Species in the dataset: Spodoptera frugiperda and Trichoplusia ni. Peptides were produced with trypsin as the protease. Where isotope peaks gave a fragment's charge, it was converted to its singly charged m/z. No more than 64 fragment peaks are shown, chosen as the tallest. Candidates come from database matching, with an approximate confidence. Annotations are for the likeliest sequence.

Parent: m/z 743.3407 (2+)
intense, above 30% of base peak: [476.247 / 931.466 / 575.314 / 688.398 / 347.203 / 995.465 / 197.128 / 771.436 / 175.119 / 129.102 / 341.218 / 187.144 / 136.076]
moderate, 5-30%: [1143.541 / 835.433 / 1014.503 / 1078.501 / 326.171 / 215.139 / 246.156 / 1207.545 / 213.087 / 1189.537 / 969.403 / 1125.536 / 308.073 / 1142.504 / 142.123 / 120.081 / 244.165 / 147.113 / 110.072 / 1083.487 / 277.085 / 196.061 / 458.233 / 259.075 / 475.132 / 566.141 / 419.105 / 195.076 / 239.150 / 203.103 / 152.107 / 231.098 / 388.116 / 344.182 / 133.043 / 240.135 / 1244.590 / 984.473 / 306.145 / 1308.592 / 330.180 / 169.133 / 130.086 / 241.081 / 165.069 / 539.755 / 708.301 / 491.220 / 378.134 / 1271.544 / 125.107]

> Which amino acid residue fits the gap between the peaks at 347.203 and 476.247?
The interval measures 129.044 and matches glutamate (E), residue mass 129.043.

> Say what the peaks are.
476.247 y4, 931.466 y8-CH4SO, 575.314 y5, 688.398 y6, 347.203 y3, 995.465 y8, 197.128 b2-H2O, 771.436 y7-CH4SO, 175.119 y1, 187.144 a2, 835.433 y7, 1078.501 y9-CH4SO, 326.171 b3-H2O, 215.139 b2, 246.156 y2, 1207.545 y10-CH4SO, 213.087 int(TE-H2O), 308.073 int(M(ox)C(cam)), 1142.504 y9, 277.085 int(EM(ox)), 458.233 y4-H2O, 259.075 int(EM(ox)-H2O), 203.103 int(TE-CO), 231.098 int(TE), 344.182 b3, 133.043 C(cam) immonium, 1308.592 y11-CH4SO, 330.180 y3-NH3, 491.220 b4, 378.134 int(TEM(ox)), 1271.544 y10

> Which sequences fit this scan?
LTEM(ox)C(cam)M(ox)LVETAR
Probability: 0.99
Runners-up: n/a